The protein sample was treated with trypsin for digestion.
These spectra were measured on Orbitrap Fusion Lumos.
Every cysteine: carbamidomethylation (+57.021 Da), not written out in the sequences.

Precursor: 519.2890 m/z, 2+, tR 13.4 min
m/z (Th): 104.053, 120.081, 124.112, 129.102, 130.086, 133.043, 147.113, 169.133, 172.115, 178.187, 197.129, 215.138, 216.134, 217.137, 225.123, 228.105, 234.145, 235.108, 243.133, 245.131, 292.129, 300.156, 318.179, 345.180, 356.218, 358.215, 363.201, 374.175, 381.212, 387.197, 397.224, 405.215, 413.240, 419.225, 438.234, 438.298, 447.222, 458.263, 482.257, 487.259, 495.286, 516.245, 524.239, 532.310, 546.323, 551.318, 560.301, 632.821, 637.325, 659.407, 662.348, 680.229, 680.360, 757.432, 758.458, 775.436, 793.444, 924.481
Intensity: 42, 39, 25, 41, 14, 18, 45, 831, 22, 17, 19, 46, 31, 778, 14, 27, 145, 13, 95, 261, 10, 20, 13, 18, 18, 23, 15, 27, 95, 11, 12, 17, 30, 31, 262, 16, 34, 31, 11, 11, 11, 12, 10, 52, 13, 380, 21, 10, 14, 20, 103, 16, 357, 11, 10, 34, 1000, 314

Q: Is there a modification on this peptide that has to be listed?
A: No modification to report.

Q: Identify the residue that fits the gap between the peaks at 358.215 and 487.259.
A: A gap of 129.044 fits glutamate (E), residue mass 129.043.

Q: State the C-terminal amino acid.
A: Lysine, written K.

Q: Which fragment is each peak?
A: y1 147.113; y2 234.145; y3 381.212; y4 438.234; y5 551.318; y6 680.360; y7 793.444; y7 2+ 397.224; y8 924.481; b2 245.131; b3 358.215; b4 487.259; y1-H2O 129.102; y1-NH3 130.086; y2-H2O 216.134; y3-H2O 363.201; y6-H2O 662.348; y7-H2O 775.436; a2 217.137; internal-LE-CO 215.138; internal-LE-H2O 225.123; internal-FS 235.108; internal-LE 243.133; internal-GFS 292.129; internal-ELG 300.156; internal-LGF 318.179; internal-LEL 356.218; internal-MLE 374.175; internal-LGFS 405.215; internal-LELG 413.240; internal-ELGF 447.222; immonium M 104.053; immonium F 120.081

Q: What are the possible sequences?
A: LMLELGFSK - 99%

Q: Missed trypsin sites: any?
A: No missed sites.